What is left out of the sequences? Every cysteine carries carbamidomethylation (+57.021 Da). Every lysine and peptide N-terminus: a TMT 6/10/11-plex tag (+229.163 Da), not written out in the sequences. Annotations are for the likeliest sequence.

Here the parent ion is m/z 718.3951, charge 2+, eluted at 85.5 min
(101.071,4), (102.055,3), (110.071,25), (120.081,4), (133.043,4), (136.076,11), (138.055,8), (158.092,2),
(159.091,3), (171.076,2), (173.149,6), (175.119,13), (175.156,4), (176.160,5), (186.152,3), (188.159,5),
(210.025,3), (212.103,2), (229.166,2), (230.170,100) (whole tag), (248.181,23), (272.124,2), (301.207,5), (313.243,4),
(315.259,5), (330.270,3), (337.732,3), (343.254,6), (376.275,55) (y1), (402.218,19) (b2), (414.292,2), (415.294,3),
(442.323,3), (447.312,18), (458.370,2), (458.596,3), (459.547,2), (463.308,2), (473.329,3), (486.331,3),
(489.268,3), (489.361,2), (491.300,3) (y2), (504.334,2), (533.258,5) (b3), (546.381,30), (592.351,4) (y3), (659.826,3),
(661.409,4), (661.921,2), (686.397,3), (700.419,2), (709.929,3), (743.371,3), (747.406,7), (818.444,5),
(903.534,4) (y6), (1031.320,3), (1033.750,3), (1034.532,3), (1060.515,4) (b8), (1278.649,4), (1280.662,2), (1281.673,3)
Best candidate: GDMPTLTDK (prob. 0.98)
Modifications: only the fixed ones; Chemical formula: C56[13C]8H108N12[15N]2O20S; Calculated mass: 1434.7794 Da; Explained intensity: 40%; Bonds covered: 5 of 8; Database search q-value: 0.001; Protein match: Bifunctional heparan sulfate N-deacetylase/N-sulfotransferase 1 (Ndst1, Q3UHN9); Measured neutral mass: 1434.776 Da

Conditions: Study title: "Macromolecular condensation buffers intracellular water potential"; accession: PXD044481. The sample is from Mus musculus. For digestion, trypsin was used. Mass spectrometer: Q Exactive. Fragmentation method: HCD.